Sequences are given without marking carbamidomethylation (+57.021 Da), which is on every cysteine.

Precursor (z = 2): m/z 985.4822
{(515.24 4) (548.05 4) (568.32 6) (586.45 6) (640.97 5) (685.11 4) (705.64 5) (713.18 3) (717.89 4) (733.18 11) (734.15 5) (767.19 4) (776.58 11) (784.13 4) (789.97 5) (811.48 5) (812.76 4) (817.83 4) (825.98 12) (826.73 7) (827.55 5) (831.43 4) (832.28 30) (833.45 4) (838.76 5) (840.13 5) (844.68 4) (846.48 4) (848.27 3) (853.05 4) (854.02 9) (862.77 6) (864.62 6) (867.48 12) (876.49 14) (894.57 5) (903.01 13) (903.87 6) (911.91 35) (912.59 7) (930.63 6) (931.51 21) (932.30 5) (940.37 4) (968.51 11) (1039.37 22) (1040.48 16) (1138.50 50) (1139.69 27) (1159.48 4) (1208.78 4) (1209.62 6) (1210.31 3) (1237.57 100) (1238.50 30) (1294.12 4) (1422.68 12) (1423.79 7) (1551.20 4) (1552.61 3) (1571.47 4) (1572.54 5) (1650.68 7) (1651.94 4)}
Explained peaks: [(548.05, "y5"), (733.18, "y7"), (832.28, "y8"), (931.51, "y9"), (1159.48, "y11"), (940.37, "b8"), (1039.37, "b9"), (1138.50, "b10"), (1237.57, "b11"), (1422.68, "b13"), (776.58, "b14 2+"), (1650.68, "b15"), (825.98, "b15 2+"), (876.49, "b16 2+"), (911.91, "b17 2+"), (867.48, "b16-H2O 2+"), (903.01, "b17-H2O 2+"), (1209.62, "a11"), (734.15, "y7 isotope"), (833.45, "y8 isotope"), (1040.48, "b9 isotope"), (1139.69, "b10 isotope"), (1238.50, "b11 isotope"), (1423.79, "b13 isotope")]
ID: LERPAEDEVVVGQEVTAE
Reliability: very high
Alternatives: none
Modified residues: none
Chemical formula: C83H136N22O33
Monoisotopic mass: 1968.9640 Da
Error: -7.2 ppm
Intensity explained: 70%
From protein: Small ribosomal subunit protein eS1 (LOC_Os12g21798, Q0INR5)
Residues: 243-260
Observed mass: 1968.950 Da
Stretches of unproven order: L1-D7, G12-Q13

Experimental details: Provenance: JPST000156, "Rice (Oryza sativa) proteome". The origin of the sample is Oryza sativa. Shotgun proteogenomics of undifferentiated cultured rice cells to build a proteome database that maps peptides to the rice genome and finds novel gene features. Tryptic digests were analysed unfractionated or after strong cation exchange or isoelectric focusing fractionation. Experimental condition: material: undifferentiated cultured cells; extract: tryptic digest; fraction: IEF fraction 1. Enzyme: trypsin. Spectra were acquired on LTQ Orbitrap. Fragment m/z values are accurate only to about 0.5.